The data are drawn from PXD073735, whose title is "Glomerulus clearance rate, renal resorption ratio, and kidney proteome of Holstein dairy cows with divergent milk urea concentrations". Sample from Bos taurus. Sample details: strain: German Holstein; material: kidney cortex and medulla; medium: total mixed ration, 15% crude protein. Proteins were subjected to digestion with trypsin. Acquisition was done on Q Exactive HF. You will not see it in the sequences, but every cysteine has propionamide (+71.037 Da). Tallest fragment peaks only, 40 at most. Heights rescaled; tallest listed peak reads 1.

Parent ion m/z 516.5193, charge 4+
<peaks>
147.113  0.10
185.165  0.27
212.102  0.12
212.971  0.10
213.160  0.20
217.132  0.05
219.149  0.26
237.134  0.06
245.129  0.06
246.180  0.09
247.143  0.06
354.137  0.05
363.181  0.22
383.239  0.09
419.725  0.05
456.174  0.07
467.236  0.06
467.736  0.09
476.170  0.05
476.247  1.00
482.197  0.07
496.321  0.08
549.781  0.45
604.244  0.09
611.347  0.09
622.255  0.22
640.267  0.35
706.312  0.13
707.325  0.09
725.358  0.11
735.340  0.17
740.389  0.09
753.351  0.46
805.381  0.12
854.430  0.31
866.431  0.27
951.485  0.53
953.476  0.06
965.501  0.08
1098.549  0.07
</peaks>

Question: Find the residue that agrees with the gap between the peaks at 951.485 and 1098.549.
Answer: The match is phenylalanine (F): gap 147.064, residue mass 147.068.

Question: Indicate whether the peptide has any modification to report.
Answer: Modifications to report: none.

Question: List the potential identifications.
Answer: TDHGATGILVFPNEDLHVK (0.99)

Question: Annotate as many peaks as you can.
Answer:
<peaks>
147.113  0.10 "y1"
185.165  0.27 "LV-CO internal"
212.102  0.12 "PN internal"
212.971  0.10 "?"
213.160  0.20 "LV internal"
217.132  0.05 "FP-CO internal"
219.149  0.26 "VF-CO internal"
237.134  0.06 "HV internal"
245.129  0.06 "FP internal"
246.180  0.09 "y2"
247.143  0.06 "VF internal"
354.137  0.05 "b3"
363.181  0.22 "?"
383.239  0.09 "y3"
419.725  0.05 "?"
456.174  0.07 "PNED internal"
467.236  0.06 "y8-H2O(2+)"
467.736  0.09 "y8-NH3(2+)"
476.170  0.05 "?"
476.247  1.00 "y8(2+)"
482.197  0.07 "b5"
496.321  0.08 "y4"
549.781  0.45 "y9(2+)"
604.244  0.09 "?"
611.347  0.09 "y5"
622.255  0.22 "b7-H2O"
640.267  0.35 "b7"
706.312  0.13 "PNEDLH internal"
707.325  0.09 "?"
725.358  0.11 "a8"
735.340  0.17 "b8-H2O"
740.389  0.09 "y6"
753.351  0.46 "b8"
805.381  0.12 "?"
854.430  0.31 "y7"
866.431  0.27 "b9"
951.485  0.53 "y8"
953.476  0.06 "?"
965.501  0.08 "b10"
1098.549  0.07 "y9"
</peaks>

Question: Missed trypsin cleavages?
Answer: No, none.